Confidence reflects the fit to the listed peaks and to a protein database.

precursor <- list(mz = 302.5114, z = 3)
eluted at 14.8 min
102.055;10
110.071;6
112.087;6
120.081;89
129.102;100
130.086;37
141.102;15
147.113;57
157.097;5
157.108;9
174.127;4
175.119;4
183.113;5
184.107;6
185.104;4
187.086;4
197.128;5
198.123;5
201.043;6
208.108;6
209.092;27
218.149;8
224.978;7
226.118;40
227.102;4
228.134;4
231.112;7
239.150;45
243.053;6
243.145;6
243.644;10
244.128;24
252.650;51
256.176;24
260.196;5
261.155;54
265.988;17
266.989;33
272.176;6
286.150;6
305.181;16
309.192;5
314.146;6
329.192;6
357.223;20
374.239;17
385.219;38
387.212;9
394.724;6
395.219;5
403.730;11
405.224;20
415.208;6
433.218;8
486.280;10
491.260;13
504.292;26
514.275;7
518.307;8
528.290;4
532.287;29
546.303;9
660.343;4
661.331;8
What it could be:
  VREFLNK - 0.99
Modified residues: none
Precursor mass error: -0.7 ppm
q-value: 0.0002
Protein match: EGF-like domain-containing protein (LOC106606371, A0A1S3S0Q1)
Protein positions: 303-309
Protein's organism: Salmo salar
Precursor neutral mass: 904.512 Da
Residues whose order the peaks leave open: none
Identified fragments:
102.055	Imm-E
112.087	Imm-R-NH3
120.081	b2-NH3 2+
129.102	y1-H2O
130.086	y1-NH3
147.113	y1
184.107	b3-H2O 2+
228.134	int. LN
239.150	b2-NH3
243.145	y2-H2O
244.128	y2-NH3
256.176	b2
261.155	y2
286.150	int. RE
357.223	a3
374.239	y3
385.219	b3
394.724	y6-H2O 2+
395.219	y6-NH3 2+
403.730	y6 2+
415.208	int. REF-H2O
433.218	int. REF
504.292	a4
514.275	b4-H2O
532.287	b4
546.303	int. REFL

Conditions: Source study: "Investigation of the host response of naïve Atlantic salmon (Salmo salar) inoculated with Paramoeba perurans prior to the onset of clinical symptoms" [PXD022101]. This sample is of Salmo salar origin. Recorded for this sample: material: blood serum. The proteins underwent trypsin digestion. The mass spectrometer used was Q Exactive, with HCD as the fragmentation method.